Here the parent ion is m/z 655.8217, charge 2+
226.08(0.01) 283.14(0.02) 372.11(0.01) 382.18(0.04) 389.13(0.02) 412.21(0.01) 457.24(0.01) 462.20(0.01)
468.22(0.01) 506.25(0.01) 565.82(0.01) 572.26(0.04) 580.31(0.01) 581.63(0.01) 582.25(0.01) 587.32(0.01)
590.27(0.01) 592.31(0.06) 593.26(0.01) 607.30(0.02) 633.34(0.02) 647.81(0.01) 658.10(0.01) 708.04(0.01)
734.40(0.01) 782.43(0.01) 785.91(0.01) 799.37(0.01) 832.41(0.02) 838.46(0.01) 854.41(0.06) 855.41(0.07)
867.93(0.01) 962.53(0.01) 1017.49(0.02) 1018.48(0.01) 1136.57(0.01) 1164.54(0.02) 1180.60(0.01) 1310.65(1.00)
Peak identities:
457.24	y(3)
572.26	y(4)
832.41	y(6)
226.08	b(2)
382.18	b(3)
592.31	b(5)
854.41	b(7)
1017.49	b(8)
1164.54	b(9)
462.20	b(4)-NH3
Top hit: [Gln->pyro-Glu]-QNRPLFDYFK, 90%
Mods: cyclisation to pyroglutamate on the N-terminus; Chemical formula: C63H87N15O16; Calculated mass: 1309.6455 Da; Matched intensity: 16%; Bond coverage: 8 of 9; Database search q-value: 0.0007; Neutral mass: 1309.629 Da

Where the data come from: Proteins were cut into peptides with trypsin.